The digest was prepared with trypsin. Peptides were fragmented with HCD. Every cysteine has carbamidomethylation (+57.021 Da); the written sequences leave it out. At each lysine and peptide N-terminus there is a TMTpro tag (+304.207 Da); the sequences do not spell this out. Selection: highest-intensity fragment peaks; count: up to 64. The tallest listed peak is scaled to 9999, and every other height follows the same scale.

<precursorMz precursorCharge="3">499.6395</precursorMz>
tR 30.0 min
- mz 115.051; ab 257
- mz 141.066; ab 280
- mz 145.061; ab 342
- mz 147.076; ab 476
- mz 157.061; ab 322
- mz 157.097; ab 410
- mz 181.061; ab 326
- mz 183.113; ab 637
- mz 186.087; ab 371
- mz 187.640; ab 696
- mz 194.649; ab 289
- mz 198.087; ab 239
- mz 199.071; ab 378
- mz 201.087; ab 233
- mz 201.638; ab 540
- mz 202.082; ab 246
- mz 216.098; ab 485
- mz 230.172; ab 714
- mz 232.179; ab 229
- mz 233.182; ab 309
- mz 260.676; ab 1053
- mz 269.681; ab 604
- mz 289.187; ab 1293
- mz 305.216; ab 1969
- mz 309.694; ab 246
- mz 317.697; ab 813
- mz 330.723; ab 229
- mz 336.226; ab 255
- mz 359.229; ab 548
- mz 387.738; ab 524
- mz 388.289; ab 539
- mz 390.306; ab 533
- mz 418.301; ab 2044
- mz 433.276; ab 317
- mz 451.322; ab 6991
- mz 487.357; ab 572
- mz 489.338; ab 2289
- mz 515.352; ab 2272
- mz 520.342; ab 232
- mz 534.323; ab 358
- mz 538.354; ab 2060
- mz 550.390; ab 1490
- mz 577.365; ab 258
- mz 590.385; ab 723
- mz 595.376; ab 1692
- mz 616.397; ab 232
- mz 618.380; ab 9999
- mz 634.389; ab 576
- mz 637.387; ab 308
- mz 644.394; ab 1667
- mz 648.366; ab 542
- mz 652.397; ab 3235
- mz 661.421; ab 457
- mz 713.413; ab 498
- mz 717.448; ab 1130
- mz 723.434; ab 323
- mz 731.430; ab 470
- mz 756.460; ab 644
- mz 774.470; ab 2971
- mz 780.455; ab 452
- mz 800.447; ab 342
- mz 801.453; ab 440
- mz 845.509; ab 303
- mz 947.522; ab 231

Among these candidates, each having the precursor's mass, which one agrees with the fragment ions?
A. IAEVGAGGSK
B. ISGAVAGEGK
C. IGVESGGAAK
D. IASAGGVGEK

Answer A: IAEVGAGGSK. How many b and y ions does each candidate match? 13 for A, 3 for B, 2 for C and 4 for D.

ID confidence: probable
Peak labels:
m/z 115.051: GG internal
m/z 145.061: GS internal
m/z 157.097: VG internal
m/z 186.087: GAG internal
m/z 201.087: AE internal
m/z 202.082: GGS internal
m/z 260.676: y2-H2O^2+
m/z 269.681: y2^2+
m/z 289.187: y3-H2O^2+
m/z 305.216: whole tag
m/z 317.697: y4-H2O^2+
m/z 390.306: a1
m/z 418.301: b1
m/z 451.322: y1
m/z 489.338: b2
m/z 520.342: y2-H2O
m/z 538.354: y2
m/z 577.365: y3-H2O
m/z 590.385: a3
m/z 595.376: y3
m/z 618.380: b3
m/z 634.389: y4-H2O
m/z 652.397: y4
m/z 717.448: b4
m/z 723.434: y5
m/z 756.460: b5-H2O
m/z 774.470: b5
m/z 780.455: y6
m/z 845.509: b6